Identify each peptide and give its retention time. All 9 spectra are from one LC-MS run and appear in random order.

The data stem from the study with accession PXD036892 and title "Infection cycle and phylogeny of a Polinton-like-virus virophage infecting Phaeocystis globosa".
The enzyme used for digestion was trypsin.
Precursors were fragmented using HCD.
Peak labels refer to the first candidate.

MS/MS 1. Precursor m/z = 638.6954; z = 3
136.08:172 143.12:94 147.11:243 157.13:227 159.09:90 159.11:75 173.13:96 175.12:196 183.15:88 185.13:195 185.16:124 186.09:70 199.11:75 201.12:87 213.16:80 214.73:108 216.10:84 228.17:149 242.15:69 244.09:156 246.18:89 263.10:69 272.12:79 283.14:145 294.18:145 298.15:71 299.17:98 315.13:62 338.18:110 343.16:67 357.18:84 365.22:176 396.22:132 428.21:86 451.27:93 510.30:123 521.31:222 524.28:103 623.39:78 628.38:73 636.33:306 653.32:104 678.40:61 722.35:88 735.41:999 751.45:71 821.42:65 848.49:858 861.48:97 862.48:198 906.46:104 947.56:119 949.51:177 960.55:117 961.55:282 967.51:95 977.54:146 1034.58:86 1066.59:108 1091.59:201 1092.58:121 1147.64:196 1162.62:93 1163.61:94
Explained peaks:
y1 +K	147.11
y2 +F	294.18
y3 +A	365.22
y5 +GV	521.31
y6 +D	636.33
y7 +V	735.41
y8 +L	848.49
y9 +V	947.56
y10 +S	1034.58
y11 +E	1163.61
b2 +KV	228.17
b6	510.30
b7 +L	623.39
b8 +Q	751.45
b10 +ES	967.51
b11 +V	1066.59
b9-H2O	862.48
b10-H2O	949.51
internal AL-CO	157.13
internal AL	185.13
internal VL-CO	185.16
internal GGA	186.09
internal VL	213.16
internal LQ	242.15
internal VDG	272.12
internal PGGA	283.14
internal GGAL	299.17
internal DGVA	343.16
internal PGGAL	396.22
internal PGGALQ	524.28
Ranked matches:
1. KVPGGALQESVLVDGVAFK (confidence 99%)
RT: 101.6 min

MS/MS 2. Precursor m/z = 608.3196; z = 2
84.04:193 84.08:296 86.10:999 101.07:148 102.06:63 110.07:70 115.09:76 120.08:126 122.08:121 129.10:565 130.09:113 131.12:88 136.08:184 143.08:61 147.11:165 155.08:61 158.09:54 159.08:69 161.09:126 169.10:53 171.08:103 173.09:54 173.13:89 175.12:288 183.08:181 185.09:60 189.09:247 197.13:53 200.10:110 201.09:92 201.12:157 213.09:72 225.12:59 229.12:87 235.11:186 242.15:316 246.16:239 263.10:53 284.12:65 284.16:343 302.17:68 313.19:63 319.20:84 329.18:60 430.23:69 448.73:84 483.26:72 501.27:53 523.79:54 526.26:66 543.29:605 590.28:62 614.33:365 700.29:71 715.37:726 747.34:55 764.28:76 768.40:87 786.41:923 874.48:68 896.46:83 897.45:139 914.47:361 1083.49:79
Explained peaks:
y1 +R	175.12
y2 +A	246.16
y5 +PAE	543.29
y6 +A	614.33
y7 +T	715.37
y8 +A	786.41
y9 +Q	914.47
b2 +TS	189.09
b3 +L	302.17
b4 +Q	430.23
b5 +A	501.27
y1-NH3	158.09
y5-NH3	526.26
y8-H2O	768.40
y9-H2O	896.46
y9-NH3	897.45
y9-H2O++	448.73
b2-H2O	171.08
b3-H2O	284.16
b5-H2O	483.26
a2	161.09
internal AT-H2O	155.08
internal AP	169.10
internal AT	173.09
internal SL-CO	173.13
internal AE-H2O	183.08
internal QA	200.10
internal AE	201.09
internal SL	201.12
internal LQ	242.15
internal LQA	313.19
internal SLQ	329.18
immonium E-H2O	84.04
immonium L/I	86.10
immonium Q	101.07
immonium E	102.06
Ranked matches:
1. TSLQATAPAEAR (confidence 99%)
RT: 26.5 min

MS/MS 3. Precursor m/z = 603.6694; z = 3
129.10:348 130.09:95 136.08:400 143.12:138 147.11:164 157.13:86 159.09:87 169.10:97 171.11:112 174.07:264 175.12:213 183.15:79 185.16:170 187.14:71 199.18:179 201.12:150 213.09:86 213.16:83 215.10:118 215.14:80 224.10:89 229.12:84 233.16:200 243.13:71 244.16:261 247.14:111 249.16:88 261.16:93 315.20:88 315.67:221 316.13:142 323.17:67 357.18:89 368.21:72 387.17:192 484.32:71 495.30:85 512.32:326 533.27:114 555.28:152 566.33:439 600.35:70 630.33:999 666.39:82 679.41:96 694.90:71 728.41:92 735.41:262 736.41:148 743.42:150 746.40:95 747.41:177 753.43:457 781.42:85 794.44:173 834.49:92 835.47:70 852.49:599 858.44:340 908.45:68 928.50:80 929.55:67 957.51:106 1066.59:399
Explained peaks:
y1 +K	147.11
y2 +P	244.16
y3 +A	315.20
y5 +AM(ox)	533.27
y6 +P	630.33
y6++	315.67
y7 +L	743.42
y8 +D	858.44
y9 +V	957.51
b5	512.32
b7 +PG	666.39
b8 +S	753.43
b9 +V	852.49
b11 +VD	1066.59
y1-H2O	129.10
y1-NH3	130.09
y6-CH4SO	566.33
y7-CH4SO	679.41
y8-CH4SO	794.44
b2-NH3	169.10
b8-H2O	735.41
b8-NH3	736.41
b8-H2O++	368.21
b9-NH3	835.47
a5	484.32
internal DL-CO	201.12
internal VD	215.10
internal DL	229.12
internal PAM(ox)	316.13
internal PAM(ox)A	387.17
internal PGSVVD	555.28
Ranked matches:
1. KGVNLPGSVVDLPAM(ox)APK (confidence 99%)
RT: 84.8 min

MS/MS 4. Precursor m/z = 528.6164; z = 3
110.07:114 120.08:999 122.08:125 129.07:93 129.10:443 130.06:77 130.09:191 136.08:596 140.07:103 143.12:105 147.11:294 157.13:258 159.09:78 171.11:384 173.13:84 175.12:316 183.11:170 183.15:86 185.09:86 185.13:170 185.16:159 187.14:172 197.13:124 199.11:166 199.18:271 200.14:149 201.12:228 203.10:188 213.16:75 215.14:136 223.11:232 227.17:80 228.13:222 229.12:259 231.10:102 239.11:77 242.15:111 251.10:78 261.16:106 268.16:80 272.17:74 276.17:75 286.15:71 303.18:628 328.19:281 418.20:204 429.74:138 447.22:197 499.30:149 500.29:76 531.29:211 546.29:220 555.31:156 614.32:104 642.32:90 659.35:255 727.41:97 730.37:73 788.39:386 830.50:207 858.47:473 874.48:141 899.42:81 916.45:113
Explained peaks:
y1 +R	175.12
y2 +Q	303.18
y3 +D	418.20
y4 +L	531.29
y5 +Q	659.35
y6 +E	788.39
y7 +Q	916.45
b2 +LD	229.12
b3 +V	328.19
b5 +IN	555.31
y2-NH3	286.15
y5-NH3	642.32
y7-NH3	899.42
a2	201.12
Ranked matches:
1. LDVINLQEQLDQR (confidence 99%)
RT: 103.0 min

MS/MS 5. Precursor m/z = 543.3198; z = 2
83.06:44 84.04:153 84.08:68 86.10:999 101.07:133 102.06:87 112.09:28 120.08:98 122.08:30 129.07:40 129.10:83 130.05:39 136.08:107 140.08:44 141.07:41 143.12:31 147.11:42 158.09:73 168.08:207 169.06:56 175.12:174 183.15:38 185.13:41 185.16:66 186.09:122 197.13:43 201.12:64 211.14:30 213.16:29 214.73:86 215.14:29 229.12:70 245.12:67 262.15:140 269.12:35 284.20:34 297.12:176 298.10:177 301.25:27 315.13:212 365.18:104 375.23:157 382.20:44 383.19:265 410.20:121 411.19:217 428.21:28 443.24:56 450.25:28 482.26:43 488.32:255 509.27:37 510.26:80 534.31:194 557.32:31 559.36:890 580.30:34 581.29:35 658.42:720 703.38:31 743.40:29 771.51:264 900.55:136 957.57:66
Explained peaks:
y1 +R	175.12
y2 +S	262.15
y3 +I	375.23
y4 +L	488.32
y5 +A	559.36
y6 +V	658.42
y7 +I	771.51
y8 +E	900.55
y9 +G	957.57
b2 +QG	186.09
b3 +E	315.13
b4 +I	428.21
y2-NH3	245.12
b2-H2O	168.08
b2-NH3	169.06
b3-H2O	297.12
b3-NH3	298.10
b4-H2O	410.20
b4-NH3	411.19
b5-H2O	509.27
b5-NH3	510.26
b6-H2O	580.30
b6-NH3	581.29
a1	101.07
a2	158.09
parent-H2O++	534.31
internal AL	185.13
internal IV-CO	185.16
internal IS	201.12
internal IV	213.16
internal IVA	284.20
immonium E-H2O	84.04
immonium L/I	86.10
immonium E	102.06
immonium R-NH3	112.09
Ranked matches:
1. QGEIVALISR (confidence 99%)
RT: 81.3 min

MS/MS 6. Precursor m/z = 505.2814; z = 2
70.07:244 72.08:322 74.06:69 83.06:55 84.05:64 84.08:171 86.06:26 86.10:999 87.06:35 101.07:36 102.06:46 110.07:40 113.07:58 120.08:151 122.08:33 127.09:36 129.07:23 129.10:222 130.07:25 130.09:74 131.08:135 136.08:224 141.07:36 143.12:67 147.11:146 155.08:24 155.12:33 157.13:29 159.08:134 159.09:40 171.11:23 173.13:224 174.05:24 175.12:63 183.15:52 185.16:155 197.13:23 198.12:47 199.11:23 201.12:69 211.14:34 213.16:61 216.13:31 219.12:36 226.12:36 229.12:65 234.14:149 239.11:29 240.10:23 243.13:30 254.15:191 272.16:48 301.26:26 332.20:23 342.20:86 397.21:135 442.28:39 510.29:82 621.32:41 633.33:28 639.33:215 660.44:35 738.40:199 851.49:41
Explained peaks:
y1 +K	147.11
y2 +S	234.14
y3 +Y	397.21
y4 +L	510.29
y5 +E	639.33
y6 +V	738.40
y7 +L	851.49
b2 +AS	159.08
b3 +L	272.16
y1-H2O	129.10
y1-NH3	130.09
y2-H2O	216.13
y5-H2O	621.32
b2-H2O	141.07
b3-H2O	254.15
a2	131.08
internal SL-CO	173.13
internal LV-CO	185.16
internal SL	201.12
internal LV	213.16
internal VE	229.12
internal EL	243.13
internal LVE	342.20
immonium V	72.08
immonium E-H2O	84.05
immonium K-NH3	84.08
immonium L/I	86.10
immonium E	102.06
immonium Y	136.08
Ranked matches:
1. ASLVELYSK (confidence 99%)
RT: 65.8 min

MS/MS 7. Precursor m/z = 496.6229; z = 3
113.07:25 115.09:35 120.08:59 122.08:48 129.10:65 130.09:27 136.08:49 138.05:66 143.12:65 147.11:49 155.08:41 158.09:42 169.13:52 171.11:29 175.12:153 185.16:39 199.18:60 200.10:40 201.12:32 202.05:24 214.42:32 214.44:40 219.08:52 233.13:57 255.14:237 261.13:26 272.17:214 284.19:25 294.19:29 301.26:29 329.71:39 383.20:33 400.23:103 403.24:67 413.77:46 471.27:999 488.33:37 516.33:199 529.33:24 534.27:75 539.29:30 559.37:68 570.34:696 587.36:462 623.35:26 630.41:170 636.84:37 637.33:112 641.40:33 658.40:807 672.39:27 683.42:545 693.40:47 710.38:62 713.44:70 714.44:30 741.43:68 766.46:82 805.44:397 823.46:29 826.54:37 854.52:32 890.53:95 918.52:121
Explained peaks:
y1 +R	175.12
y2 +P	272.17
y3 +Q	400.23
y4 +A	471.27
y5 +V	570.34
y6 +L	683.42
b4	516.33
b5 +A	587.36
b5++	294.19
b6 +A	658.40
b6++	329.71
b7 +M(ox)	805.44
b8 +L	918.52
y1-NH3	158.09
y2-NH3	255.14
y3-NH3	383.20
y7-CH4SO	766.46
b2-NH3++	120.08
b7-CH4SO	741.43
b8-CH4SO	854.52
a4	488.33
a5	559.37
a6	630.41
a8	890.53
internal VA-CO	143.12
internal VA	171.11
internal AQ	200.10
internal AM(ox)	219.08
internal M(ox)L-CO	233.13
internal M(ox)L	261.13
internal FLAA	403.24
Ranked matches:
1. RVFLAAM(ox)LVAQPR (confidence 99%)
RT: 79.2 min

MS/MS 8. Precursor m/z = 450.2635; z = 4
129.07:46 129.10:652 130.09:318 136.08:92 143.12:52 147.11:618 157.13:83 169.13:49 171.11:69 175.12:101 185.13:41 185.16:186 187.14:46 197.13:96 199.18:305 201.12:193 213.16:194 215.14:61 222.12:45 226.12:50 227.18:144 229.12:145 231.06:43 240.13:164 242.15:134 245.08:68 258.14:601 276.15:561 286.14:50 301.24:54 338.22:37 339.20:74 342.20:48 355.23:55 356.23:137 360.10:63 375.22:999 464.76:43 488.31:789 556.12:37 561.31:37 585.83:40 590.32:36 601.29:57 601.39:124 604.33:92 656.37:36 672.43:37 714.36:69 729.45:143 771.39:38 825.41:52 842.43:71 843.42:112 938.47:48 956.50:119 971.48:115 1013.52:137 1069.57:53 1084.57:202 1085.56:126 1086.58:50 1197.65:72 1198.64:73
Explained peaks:
y1 +K	147.11
y2 +E	276.15
y3 +V	375.22
y4 +I	488.31
y5 +L	601.39
y6 +A	672.43
y7 +G	729.45
b3 +KNL	356.23
b7	843.42
b8 +L	956.50
b11 +LGA	1197.65
y1-H2O	129.10
y1-NH3	130.09
y2-H2O	258.14
b2-NH3	226.12
b3-H2O	338.22
b3-NH3	339.20
b7-H2O	825.41
b11-H2O++	590.32
internal GA	129.07
internal LG-CO	143.12
internal AL-CO	157.13
internal LG	171.11
internal AL	185.13
internal IV-CO	185.16
internal LL-CO	199.18
internal VE-CO	201.12
internal IV	213.16
internal LL	227.18
internal VE	229.12
internal DD	231.06
internal LGA	242.15
internal DE	245.08
internal IVE	342.20
internal LLGA	355.23
internal DDE	360.10
b11 iso1	1198.64
Ranked matches:
1. KNLKDDELLGALIVEK (confidence 99%)
RT: 97.1 min

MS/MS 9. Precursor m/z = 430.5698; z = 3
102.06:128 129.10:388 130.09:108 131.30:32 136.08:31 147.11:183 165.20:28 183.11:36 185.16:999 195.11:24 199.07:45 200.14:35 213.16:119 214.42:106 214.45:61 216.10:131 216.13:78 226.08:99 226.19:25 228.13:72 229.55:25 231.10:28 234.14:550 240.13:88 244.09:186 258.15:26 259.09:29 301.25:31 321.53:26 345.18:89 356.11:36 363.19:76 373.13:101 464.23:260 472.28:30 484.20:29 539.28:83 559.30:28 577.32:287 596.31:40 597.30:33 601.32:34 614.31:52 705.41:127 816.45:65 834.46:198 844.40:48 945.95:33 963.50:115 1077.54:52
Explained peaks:
y1 +K	147.11
y2 +S	234.14
y3 +E	363.19
y4 +T	464.23
y5 +L	577.32
y6 +K	705.41
y7 +E	834.46
y8 +E	963.50
y9 +N	1077.54
y9++	539.28
b2 +VI	213.16
y1-H2O	129.10
y1-NH3	130.09
y2-H2O	216.13
y3-H2O	345.18
y7-H2O	816.45
a2	185.16
internal IN-CO	200.14
internal NE-CO	216.10
internal NE-H2O	226.08
internal IN	228.13
internal TE	231.10
internal EK-H2O	240.13
internal NE	244.09
internal EK	258.15
internal NEE	373.13
internal EKLT	472.28
immonium E	102.06
Ranked matches:
1. VINEEKLTESK (confidence 99%)
RT: 25.3 min